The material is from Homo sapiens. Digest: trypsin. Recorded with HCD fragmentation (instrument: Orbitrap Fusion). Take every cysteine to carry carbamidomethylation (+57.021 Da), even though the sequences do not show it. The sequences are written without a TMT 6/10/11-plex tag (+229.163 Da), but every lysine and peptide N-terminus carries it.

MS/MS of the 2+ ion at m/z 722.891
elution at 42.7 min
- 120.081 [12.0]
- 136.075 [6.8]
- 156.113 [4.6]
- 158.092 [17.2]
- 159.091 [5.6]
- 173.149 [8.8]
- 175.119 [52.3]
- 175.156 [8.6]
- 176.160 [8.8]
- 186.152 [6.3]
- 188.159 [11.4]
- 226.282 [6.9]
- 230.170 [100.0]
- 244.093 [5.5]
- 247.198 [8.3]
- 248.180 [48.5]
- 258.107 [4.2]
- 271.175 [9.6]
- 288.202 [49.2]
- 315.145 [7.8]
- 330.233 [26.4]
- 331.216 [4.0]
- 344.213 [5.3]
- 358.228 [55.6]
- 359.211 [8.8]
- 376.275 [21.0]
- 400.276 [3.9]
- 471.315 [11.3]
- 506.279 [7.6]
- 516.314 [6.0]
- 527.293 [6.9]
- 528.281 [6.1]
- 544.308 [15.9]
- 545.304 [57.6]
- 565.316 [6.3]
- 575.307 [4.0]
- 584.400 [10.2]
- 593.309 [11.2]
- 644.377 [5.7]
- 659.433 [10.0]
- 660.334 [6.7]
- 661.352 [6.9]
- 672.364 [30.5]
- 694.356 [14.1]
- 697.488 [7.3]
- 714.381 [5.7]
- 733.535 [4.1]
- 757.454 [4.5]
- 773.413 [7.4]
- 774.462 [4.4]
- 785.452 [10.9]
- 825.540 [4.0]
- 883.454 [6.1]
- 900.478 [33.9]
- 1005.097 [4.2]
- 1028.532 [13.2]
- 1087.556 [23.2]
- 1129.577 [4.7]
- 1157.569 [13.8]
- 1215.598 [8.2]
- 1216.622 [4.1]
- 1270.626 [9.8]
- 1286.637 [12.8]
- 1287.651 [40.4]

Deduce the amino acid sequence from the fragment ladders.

The neutral mass is 1443.767 Da for the 2+ precursor at m/z 722.891.

y ladder from the C-terminus, baseline water + proton = 19.018:
y1 175.119: +156.101 = R
y2 288.202: +113.083 = L/I
y4 545.304: +257.102 = a gap consistent with A + W, or C(+57.02) + P, or E + Q
y5 660.334: +115.030 = D
y6 773.413: +113.079 = L/I
y8 1087.556: +314.143 = a gap consistent with Q + W
Whole peptide (MH+) minus the last y ion: 357.22 = Q with the terminal +229.16

In the b series, reading runs from the N-terminus and begins at a proton (1.007):
b1 358.228: +357.221 = Q with the terminal +229.16
b2 544.308: +186.080 = W
b3 672.364: +128.056 = Q
b4 785.452: +113.088 = L/I
b5 900.478: +115.026 = D
b6 1028.532: +128.054 = Q
b7 1157.569: +129.037 = E
Last b -> MH+ - H2O (whole peptide): 269.20 = a gap consistent with L/I + R

The match is QWQLDQELR (calculated mass 1443.767 Da). These steps cannot tell L from I.

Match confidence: secure
Interpreted peaks:
- 175.119: y1
- 288.202: y2
- 545.304: y4
- 660.334: y5
- 773.413: y6
- 1087.556: y8
- 358.228: b1
- 544.308: b2
- 672.364: b3
- 785.452: b4
- 900.478: b5
- 1028.532: b6
- 1157.569: b7
- 158.092: y1-NH3
- 271.175: y2-NH3
- 527.293: y4-H2O
- 528.281: y4-NH3
- 883.454: b5-NH3
- 330.233: a1
- 516.314: a2
- 644.377: a3
- 757.454: a4
- 1129.577: a7
- 714.381: precursor-NH3++
- 244.093: int(DQ)
- 258.107: int(QE)
- 315.145: int(WQ)
- 159.091: imm W
- 230.170: intact tag